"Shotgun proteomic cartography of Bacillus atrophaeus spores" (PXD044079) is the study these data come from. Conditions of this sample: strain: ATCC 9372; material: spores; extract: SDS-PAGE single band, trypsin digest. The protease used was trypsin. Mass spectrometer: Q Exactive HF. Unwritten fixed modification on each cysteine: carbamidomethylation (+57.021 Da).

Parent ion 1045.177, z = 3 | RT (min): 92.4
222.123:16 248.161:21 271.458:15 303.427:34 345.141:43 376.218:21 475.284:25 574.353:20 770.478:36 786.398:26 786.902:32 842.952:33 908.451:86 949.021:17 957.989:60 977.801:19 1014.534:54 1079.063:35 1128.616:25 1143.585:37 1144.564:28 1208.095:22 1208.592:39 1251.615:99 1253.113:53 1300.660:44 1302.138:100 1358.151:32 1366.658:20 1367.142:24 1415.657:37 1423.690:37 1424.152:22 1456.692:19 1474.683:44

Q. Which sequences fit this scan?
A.
#1 SVTDQTSEEEIVMIRN[Deamidated]GDQETPVVVQTK (fairly confident)

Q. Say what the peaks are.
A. 248.161 [y_2] | 345.141 [int(TDQ)] | 376.218 [y_3] | 475.284 [y_4] | 574.353 [y_5] | 770.478 [y_7] | 786.398 [y_14++] | 786.902 [y_14++ 13C] | 842.952 [y_15++] | 908.451 [y_16++] | 957.989 [y_17++] | 1014.534 [y_18++] | 1079.063 [y_19++] | 1128.616 [y_10] | 1143.585 [y_20++] | 1208.095 [y_21++] | 1208.592 [y_21++ 13C] | 1251.615 [y_22++] | 1300.660 [y_12] | 1302.138 [y_23++] | 1423.690 [y_25++]

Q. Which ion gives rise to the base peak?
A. The ion y_23++ accounts for m/z 1302.138: the last 23 residues (TSEEEIVMIRNGDQETPVVVQTK), charge 2+.

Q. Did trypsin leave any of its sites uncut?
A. The enzyme failed to cut after R15, giving a count of 1.